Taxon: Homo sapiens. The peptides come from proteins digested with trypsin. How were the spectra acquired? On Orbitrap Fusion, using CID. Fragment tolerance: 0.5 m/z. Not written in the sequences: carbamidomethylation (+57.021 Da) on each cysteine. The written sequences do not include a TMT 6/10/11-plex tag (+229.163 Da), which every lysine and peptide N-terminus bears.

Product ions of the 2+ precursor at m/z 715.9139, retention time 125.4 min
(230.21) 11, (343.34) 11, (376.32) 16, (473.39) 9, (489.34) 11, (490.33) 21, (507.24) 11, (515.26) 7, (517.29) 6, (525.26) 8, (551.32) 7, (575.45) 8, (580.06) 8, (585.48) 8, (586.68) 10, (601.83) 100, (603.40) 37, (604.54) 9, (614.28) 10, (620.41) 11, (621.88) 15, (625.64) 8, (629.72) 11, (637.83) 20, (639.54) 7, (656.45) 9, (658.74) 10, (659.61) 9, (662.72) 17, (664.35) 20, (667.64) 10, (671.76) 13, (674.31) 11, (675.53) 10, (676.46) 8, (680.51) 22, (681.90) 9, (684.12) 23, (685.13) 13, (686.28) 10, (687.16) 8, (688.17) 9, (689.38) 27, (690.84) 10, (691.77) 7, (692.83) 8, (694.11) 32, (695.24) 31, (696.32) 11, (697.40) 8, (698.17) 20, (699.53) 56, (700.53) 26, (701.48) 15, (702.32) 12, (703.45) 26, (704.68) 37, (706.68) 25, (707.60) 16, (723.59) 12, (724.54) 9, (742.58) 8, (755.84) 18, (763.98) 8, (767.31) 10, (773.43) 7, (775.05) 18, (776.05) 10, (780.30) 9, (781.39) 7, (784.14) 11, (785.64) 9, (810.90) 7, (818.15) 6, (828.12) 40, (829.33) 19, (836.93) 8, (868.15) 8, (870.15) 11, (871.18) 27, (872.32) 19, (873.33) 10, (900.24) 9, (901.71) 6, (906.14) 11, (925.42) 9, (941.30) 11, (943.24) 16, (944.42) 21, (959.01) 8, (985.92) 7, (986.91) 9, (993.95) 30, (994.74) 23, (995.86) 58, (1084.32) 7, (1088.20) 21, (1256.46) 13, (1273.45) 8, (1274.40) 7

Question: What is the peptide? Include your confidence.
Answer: LFIPEAIQDR - 99%

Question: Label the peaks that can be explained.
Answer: 490.33 b2, 575.45 a3, 601.83 y5, 603.40 b3, 604.54 b3 M+1, 706.68 p-H2O^2+, 828.12 y7, 900.24 b6, 941.30 y8, 1256.46 b9